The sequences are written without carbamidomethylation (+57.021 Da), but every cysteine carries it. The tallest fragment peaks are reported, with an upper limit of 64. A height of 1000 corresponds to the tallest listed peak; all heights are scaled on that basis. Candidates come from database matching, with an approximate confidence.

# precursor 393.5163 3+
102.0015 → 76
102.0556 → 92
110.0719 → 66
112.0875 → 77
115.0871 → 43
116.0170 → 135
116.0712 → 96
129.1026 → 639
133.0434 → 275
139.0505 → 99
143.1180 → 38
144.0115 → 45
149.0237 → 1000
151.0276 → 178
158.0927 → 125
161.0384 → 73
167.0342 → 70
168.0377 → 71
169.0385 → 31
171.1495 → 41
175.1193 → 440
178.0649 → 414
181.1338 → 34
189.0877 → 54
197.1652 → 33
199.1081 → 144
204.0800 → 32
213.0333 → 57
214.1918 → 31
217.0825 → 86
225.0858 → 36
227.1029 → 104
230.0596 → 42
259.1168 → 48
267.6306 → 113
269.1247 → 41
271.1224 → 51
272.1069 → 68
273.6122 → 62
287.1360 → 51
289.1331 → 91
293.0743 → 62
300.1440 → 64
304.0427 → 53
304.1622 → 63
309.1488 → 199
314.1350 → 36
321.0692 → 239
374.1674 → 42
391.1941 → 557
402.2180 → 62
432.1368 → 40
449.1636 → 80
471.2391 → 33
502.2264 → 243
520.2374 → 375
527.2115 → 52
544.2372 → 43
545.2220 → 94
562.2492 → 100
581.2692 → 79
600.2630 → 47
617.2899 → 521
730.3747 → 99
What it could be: {"CCKLPESER": 0.99}
PTMs: only the fixed ones
Formula: C46H79N15O17S2
Monoisotopic mass: 1177.5220 Da
Explained intensity: 54%
Bonds covered: 7 of 8
From protein: Albumin (ALB, P35747)
Location: 460-468
Organism: Equus caballus
Neutral mass: 1177.527 Da
Order not shown by the fragments: none
Fragment assignments: imm. E = 102.0556 | imm. R-NH3 = 112.0875 | a1 = 133.0434 | y1-NH3 = 158.0927 | y1 = 175.1193 | internal-ES-CO = 189.0877 | internal-PE-CO = 199.1081 | internal-ES = 217.0825 | b3 2+ = 225.0858 | internal-PE = 227.1029 | y2-NH3 = 287.1360 | internal-CK = 289.1331 | a2 = 293.0743 | y5-H2O 2+ = 300.1440 | y2 = 304.1622 | y5 2+ = 309.1488 | internal-PES = 314.1350 | b2 = 321.0692 | y3-NH3 = 374.1674 | y3 = 391.1941 | internal-CKL = 402.2180 | b3-NH3 = 432.1368 | b3 = 449.1636 | y4-H2O = 502.2264 | y4 = 520.2374 | b4-H2O = 544.2372 | b4-NH3 = 545.2220 | b4 = 562.2492 | y5-NH3 = 600.2630 | y5 = 617.2899 | y6 = 730.3747

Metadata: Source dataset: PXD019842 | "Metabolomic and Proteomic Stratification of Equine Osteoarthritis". Taxonomy: Equus caballus. Synovial fluid treated with hyaluronidase and filtered; native or ProteoMiner-depleted; trypsin (plus Lys-C for depleted) digestion; nanoLC Q Exactive, 60, 90 or 120 min gradients. Conditions of this sample: material: synovial fluid; extract: native (no depletion). The peptides result from digestion with trypsin. Recorded on Q Exactive.